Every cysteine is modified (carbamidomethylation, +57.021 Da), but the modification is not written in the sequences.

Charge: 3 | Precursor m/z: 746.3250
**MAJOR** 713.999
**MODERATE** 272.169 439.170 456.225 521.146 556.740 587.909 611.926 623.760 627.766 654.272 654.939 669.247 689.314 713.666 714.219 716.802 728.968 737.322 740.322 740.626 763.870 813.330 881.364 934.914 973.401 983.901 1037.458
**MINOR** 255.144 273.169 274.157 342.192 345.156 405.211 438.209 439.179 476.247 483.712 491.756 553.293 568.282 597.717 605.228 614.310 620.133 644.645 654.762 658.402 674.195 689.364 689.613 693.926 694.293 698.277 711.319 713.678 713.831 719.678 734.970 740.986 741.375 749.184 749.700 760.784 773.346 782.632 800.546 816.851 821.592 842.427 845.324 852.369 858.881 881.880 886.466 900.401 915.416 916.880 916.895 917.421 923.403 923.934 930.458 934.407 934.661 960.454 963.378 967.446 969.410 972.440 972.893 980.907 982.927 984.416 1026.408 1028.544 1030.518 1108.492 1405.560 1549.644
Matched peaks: 272.17 -> y2 +PR, 439.17 -> y3 +S(ph), 689.31 -> y5 +HL, 345.16 -> y5(2+), 852.37 -> y6 +Y, 483.71 -> y7(2+) +N, 605.23 -> y8(2+) +Y(ph), 654.76 -> y9(2+) +V, 698.28 -> y10(2+) +S, 881.36 -> y13(2+) +HTQ, 916.88 -> y14(2+) +A, 980.91 -> y15(2+) +Q, 654.27 -> y15(3+), 1037.46 -> y16(2+) +L, 405.21 -> b3 +YLQ, 476.25 -> b4 +A, 842.43 -> b7 +HTQ, 255.14 -> y2-NH3, 456.23 -> b8-H2O(2+), 627.77 -> b10-NH3(2+), 934.41 -> b15-H3PO4(2+), 982.93 -> b16-H3PO4(2+), 713.67 -> parent-H3PO4(3+), 740.32 -> parent-H2O(3+), 438.21 -> int. QAHT, 521.15 -> int. Y(ph)NY
Ranked matches: {"YLQAHTQSVY(ph)NYHLS(ph)PR": "very likely"}
Mods: phosphorylation on Y10 and phosphorylation on S15 | Elemental formula: C94H139N27O33P2 | Bond coverage: 12 of 16 | From protein: ETS domain-containing transcription factor ERF (ERF, P50548) | Protein positions: 313-329 | Measured neutral mass: 2235.953 Da

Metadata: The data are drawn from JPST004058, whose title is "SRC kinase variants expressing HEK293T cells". The sample was prepared from Homo sapiens. Digest: trypsin.